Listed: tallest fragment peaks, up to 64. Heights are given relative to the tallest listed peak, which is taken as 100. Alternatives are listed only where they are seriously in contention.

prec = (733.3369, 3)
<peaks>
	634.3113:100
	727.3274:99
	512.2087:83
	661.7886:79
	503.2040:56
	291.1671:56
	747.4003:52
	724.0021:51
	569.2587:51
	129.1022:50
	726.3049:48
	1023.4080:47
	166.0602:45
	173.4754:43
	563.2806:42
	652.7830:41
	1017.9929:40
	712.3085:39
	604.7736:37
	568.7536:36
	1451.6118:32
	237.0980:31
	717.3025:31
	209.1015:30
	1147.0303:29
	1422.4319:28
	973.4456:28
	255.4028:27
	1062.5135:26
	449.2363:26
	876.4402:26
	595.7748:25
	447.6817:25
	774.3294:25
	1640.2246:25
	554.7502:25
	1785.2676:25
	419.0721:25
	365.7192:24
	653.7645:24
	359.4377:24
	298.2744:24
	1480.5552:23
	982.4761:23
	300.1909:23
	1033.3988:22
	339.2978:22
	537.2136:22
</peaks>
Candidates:
  (fo)-HAEQERDELADEIANSASGK 0.80
  something unlisted 0.20
Measured neutral mass: 2196.989 Da
Identified fragments: y3 = 291.1671 | y5 = 449.2363 | y6 = 563.2806 | y7 = 634.3113 | y8 = 747.4003 | y9 = 876.4402 | y11 = 1062.5135 | b1 = 166.0602 | b2 = 237.0980 | b7^2+ = 447.6817 | b8 = 1023.4080 | b8^2+ = 512.2087 | b9^2+ = 568.7536 | b11^2+ = 661.7886 | b12 = 1451.6118 | b12^2+ = 726.3049 | y1-H2O = 129.1022 | y10-H2O = 973.4456 | b8-H2O^2+ = 503.2040 | b11-H2O^2+ = 652.7830 | b12-H2O^2+ = 717.3025 | b13-NH3^2+ = 774.3294 | a2 = 209.1015 | parent-H2O^3+ = 727.3274

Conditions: The analysed material came from Mus musculus. The sample: strain: CD-1 IGS. Digestion was done with trypsin. Instrument: Orbitrap Fusion.